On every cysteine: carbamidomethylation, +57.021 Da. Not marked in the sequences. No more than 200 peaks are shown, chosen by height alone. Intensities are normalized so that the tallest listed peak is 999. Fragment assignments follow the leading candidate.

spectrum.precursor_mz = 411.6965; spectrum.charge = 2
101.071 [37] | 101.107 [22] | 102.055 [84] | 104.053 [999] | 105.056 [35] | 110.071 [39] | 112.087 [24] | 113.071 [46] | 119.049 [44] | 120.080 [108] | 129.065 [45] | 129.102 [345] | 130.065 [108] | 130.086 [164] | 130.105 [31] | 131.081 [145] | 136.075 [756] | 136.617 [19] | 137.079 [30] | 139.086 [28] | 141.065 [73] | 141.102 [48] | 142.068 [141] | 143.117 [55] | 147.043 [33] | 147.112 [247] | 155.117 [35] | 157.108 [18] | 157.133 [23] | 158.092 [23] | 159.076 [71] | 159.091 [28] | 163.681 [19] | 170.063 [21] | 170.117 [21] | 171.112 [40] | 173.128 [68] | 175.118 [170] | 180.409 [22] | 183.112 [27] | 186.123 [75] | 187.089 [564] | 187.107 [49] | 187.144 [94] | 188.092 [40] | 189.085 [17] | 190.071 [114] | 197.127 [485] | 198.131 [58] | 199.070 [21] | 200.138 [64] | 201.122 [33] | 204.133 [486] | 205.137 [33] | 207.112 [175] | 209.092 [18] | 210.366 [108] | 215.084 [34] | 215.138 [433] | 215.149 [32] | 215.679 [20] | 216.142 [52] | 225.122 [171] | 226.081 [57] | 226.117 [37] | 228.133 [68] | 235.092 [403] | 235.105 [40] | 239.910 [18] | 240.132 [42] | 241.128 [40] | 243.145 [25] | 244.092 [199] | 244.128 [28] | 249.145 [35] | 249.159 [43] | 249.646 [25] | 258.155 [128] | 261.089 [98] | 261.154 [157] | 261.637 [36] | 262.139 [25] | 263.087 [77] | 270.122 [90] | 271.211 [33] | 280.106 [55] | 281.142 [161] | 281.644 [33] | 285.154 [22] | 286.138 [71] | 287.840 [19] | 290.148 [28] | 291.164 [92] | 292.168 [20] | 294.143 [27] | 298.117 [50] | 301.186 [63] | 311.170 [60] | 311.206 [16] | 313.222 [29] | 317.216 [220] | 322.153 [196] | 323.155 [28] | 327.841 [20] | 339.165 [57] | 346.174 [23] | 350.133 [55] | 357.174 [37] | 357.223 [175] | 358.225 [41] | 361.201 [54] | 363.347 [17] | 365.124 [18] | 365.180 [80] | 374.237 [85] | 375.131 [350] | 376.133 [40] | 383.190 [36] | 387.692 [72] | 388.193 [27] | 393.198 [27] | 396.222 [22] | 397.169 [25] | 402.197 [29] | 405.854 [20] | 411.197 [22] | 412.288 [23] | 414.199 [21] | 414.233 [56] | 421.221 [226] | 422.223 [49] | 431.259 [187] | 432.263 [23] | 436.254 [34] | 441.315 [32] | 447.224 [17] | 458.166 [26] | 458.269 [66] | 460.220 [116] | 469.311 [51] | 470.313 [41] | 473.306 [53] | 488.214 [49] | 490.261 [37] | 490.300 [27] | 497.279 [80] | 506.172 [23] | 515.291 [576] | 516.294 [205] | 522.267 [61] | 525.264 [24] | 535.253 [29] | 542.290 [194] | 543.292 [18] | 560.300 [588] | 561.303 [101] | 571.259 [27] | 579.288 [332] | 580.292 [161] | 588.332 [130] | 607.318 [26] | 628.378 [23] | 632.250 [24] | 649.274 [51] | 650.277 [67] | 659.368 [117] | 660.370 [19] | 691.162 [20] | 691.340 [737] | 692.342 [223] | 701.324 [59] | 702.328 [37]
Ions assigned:
imm K: 101.107
imm E: 102.055
imm M: 104.053
imm M M+1: 105.056
y1-H2O: 129.102
y1-NH3: 130.086
y1-H2O M+1: 130.105
y1: 147.112
y2-H2O: 186.123
y2-NH3: 187.107
y2: 204.133
y2 M+1: 205.137
a2: 235.092
b2: 263.087
int. NIG: 285.154
y3: 317.216
int. ENI-H2O: 339.165
y6 2+: 346.174
int. ENI: 357.174
int. MEN: 375.131
int. MEN M+1: 376.133
int. ENIG: 414.199
y4-NH3: 414.233
y4: 431.259
y4 M+1: 432.263
int. MENI: 488.214
b4: 506.172
y5-H2O: 542.290
y5-H2O M+1: 543.292
y5: 560.300
y5 M+1: 561.303
y6: 691.340
y6 M+1: 692.342
Peptide: MMENIGK
Probability correct: 99%
Other contenders: n/a
Molecular formula: C33H59N9O11S2 | Monoisotopic mass: 821.3775 Da | Intensity explained: 36% | Backbone bonds with an ion: 6 of 6 | Protein: Transgelin (LOC116290234, A0A6P8HBT5) | Stretches of unproven order: none
Probably co-isolated: KIAVGIDNESGK/3 at m/z 410.90, with y3 291.164, b3 313.222, b4 412.288, b5 469.311, y6 649.274

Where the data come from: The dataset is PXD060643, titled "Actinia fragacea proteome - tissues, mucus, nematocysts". This sample is of Actinia fragacea origin. Protease: trypsin. Spectra were acquired on Q Exactive HF.